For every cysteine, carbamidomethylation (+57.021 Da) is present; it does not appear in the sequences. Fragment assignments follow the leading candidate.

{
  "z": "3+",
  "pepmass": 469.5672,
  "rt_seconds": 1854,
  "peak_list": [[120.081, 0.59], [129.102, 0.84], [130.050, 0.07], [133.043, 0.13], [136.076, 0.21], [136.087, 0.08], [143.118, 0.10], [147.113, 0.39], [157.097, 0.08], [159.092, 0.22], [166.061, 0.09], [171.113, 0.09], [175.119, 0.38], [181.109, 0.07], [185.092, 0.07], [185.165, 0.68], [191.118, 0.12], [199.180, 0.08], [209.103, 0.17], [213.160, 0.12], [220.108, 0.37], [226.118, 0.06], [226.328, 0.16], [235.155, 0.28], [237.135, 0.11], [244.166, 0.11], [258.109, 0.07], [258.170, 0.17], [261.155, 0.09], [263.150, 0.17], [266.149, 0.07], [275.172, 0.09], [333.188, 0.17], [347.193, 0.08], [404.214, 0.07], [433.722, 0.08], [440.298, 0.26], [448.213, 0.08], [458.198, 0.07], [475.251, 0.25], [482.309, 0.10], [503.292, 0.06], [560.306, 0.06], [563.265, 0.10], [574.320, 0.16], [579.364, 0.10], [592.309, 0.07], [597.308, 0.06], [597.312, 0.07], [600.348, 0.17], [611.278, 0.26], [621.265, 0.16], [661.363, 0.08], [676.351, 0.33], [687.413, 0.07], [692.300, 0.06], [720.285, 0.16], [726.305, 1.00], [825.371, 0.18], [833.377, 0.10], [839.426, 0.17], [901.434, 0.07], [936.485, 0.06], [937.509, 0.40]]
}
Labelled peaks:
- y1, 175.119
- y4, 503.292
- y5, 600.348
- y7++, 475.251
- b4, 458.198
- b5, 621.265
- immonium Y, 136.076
- immonium W, 159.092
Assignment: RDDAYWPEAKR
Confidence in the match: very likely, 90%
Modified residues: none | Chemical formula: C62H91N19O19 | Calculated monoisotopic mass: 1405.6739 Da | Bond coverage: 5 of 10 | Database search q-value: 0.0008 | From protein: Scaffold attachment factor B1 (Safb, O88453) | Residues: 743-753 | Order not fixed by the main ion series: R1-A4, E8-K10

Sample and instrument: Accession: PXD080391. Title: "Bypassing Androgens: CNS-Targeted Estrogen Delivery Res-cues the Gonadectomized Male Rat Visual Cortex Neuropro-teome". The sample originates from Rattus norvegicus. Experimental condition: strain: Brown Norway; material: visual cortex. Protease for the digest: trypsin. Acquired on Orbitrap Exploris 480.